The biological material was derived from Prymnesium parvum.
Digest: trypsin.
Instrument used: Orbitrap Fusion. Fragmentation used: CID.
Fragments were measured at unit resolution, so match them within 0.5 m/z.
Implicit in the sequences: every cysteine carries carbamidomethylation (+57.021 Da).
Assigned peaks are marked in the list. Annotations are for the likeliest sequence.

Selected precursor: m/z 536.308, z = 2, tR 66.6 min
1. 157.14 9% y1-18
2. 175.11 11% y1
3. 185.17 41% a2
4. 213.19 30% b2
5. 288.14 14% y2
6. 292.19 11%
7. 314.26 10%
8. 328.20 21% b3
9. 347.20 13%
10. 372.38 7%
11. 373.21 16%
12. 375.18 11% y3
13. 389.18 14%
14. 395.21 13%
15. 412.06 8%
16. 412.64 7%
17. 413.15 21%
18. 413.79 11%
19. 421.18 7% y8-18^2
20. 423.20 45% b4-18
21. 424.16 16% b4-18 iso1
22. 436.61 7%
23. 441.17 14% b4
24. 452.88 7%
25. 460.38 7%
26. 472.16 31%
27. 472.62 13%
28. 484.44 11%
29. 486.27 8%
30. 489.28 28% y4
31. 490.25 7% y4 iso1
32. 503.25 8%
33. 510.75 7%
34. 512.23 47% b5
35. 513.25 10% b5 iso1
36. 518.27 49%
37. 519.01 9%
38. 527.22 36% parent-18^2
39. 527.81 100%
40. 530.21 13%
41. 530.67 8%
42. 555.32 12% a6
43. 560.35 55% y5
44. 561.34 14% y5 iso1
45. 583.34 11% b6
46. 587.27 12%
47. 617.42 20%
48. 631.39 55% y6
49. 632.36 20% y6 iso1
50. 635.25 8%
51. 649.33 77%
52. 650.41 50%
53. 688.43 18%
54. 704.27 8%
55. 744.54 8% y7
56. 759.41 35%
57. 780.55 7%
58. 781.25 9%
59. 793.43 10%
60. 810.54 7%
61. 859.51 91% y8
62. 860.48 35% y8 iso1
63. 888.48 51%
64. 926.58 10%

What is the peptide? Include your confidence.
{"LVDLAANSLR": "99%"}

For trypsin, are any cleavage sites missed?
No missed sites.

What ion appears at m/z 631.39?
m/z 631.39 corresponds to y6, i.e. the last 6 residues (AANSLR), charge 1+.

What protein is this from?
WD repeat-containing protein 75 second beta-propeller domain-containing protein (AB1Y20_010297, A0AB34K7Y9), residues 367 to 376.

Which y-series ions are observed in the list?
y1, y2, y3, y4, y5, y6, y7 and y8.